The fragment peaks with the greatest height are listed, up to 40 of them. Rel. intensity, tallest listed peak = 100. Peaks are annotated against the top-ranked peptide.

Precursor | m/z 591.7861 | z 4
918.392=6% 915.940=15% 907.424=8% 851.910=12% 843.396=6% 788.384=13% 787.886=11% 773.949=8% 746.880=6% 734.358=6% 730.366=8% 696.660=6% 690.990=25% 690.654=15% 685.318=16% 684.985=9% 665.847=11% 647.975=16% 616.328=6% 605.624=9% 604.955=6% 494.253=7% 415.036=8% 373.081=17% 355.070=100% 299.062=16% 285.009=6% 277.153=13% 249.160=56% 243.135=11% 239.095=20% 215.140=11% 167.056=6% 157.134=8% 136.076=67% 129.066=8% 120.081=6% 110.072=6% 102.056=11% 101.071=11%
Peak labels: 136.076 [immonium Y]; 249.160 [a2]; 915.940 [y15++]; 277.153 [b2]; 788.384 [y13++ isotope]; 851.910 [y14++]; 787.886 [y13++]; 665.847 [y11++]; 730.366 [y12++]; 907.424 [y15-NH3++]; 696.660 [y17+++]; 843.396 [y14-NH3++]; 734.358 [y18+++]
Best match: YLEQQQDETKQ(deam)AQEEARRL - 0.45; alternatively YLEQQQDETKQAQ(deam)EEARRL - 0.45
The fragments leave the site open.
Protein match: E3 ubiquitin-protein ligase TRAIP (TRAIP, Q9BWF2); Neutral mass: 2363.115 Da

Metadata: Sample origin: Homo sapiens. Sample conditions: strain: Jurkat; extract: K-GG peptide immunoprecipitation; method: SILAC triple labelling (light/medium/heavy), basic reversed-phase fractionation; fraction: basic reversed-phase fraction 6. Ion dissociation was performed by HCD.